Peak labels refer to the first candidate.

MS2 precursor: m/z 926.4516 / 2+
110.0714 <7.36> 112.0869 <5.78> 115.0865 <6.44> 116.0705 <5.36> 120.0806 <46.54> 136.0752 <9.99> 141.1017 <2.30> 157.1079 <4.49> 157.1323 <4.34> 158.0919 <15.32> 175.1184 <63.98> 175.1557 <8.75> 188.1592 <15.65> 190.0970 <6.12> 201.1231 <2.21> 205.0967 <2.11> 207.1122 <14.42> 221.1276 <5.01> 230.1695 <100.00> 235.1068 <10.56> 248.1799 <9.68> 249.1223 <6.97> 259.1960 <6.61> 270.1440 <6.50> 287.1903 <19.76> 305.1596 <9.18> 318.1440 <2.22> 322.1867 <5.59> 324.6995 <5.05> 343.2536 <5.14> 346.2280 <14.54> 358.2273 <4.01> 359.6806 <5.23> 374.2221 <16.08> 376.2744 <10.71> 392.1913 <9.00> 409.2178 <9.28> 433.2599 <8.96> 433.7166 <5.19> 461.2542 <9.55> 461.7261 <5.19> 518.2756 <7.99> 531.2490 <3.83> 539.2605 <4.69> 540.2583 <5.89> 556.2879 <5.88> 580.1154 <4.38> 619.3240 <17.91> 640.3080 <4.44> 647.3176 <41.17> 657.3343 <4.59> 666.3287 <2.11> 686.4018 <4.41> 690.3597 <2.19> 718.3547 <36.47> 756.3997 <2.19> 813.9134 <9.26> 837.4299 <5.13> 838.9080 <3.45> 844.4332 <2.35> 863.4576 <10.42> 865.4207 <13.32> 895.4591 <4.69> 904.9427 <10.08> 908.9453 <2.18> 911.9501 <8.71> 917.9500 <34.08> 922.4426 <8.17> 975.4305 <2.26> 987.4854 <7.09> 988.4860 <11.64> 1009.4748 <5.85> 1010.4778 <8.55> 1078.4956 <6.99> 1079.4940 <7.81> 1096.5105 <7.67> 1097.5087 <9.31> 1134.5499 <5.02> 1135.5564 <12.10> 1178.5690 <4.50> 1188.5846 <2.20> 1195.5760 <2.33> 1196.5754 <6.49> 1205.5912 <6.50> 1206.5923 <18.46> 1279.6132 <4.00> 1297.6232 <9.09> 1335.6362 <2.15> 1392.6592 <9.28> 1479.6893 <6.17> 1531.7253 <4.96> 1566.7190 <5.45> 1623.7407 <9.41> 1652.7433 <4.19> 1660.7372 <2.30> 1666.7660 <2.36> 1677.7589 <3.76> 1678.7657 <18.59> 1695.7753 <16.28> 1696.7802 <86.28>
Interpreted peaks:
175.1184,y1+
322.1867,y2+
409.2178,y3+
556.2879,y4+
657.3343,y5+
756.3997,y6+
987.4854,y9+
1134.5499,y10+
1205.5912,y11+
287.1903,b1+
374.2221,b2+
461.2542,b3+
518.2756,b4+
647.3176,b5+
718.3547,b6+
865.4207,b7+
922.4426,b8+
1009.4748,b9+
1096.5105,b10+
1195.5760,b11+
157.1079,y1-H2O+
158.0919,y1-NH3+
305.1596,y2-NH3+
392.1913,y3-NH3+
539.2605,y4-NH3+
640.3080,y5-NH3+
1078.4956,b10-H2O+
259.1960,a1+
346.2280,a2+
433.2599,a3+
619.3240,a5+
690.3597,a6+
837.4299,a7+
201.1231,internal VT
205.0967,internal FG
207.1122,internal FS-CO
221.1276,internal TF-CO
235.1068,internal FS
249.1223,internal TF
112.0869,imm(R-NH3)
120.0806,imm(F)
230.1695,tag ion
1079.4940,b10-H2O+ isotope
1097.5087,b10+ isotope
Candidates, best first:
  (tmt)-GSSGEAFGSSVTFSFR, probability 0.99
Chemical formula: C79[13C]4H123N20[15N]O27
Calculated mass: 1850.9002 Da
Precursor error: -6.2 ppm
Matched intensity: 55%
Bonds covered: 15 of 15
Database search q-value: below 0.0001
Protein's organism: Homo sapiens
Measured neutral mass: 1850.889 Da

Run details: Sample organism: Mus musculus. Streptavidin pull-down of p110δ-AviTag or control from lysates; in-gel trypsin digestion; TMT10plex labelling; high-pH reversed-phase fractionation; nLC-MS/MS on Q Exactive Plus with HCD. Conditions of this sample: material: CD4+ T cell blasts; extract: streptavidin affinity purification; mixed: p110δ-AviTag vs control pull-down, unstimulated vs TCR-stimulated. Protease used: trypsin. The peptide ions were fragmented by HCD; the mass spectrometer was Q Exactive Plus.